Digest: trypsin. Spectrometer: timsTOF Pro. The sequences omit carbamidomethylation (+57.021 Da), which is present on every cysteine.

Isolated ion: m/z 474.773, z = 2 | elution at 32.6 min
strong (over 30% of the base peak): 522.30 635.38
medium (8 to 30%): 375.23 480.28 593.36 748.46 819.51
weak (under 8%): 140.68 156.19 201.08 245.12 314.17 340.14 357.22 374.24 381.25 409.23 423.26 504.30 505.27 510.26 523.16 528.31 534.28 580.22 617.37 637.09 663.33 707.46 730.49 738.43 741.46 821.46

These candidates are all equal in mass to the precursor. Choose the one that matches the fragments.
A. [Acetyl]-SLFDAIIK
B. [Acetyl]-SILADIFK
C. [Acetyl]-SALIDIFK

C
Looking at matched b and y ions, we get 1 for A, 2 for B and 5 for C.

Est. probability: 0.95
Ion assignments:
314.17 → b3
505.27 → y4-NH3
522.30 → y4
617.37 → y5-H2O
635.38 → y5
748.46 → y6
819.51 → y7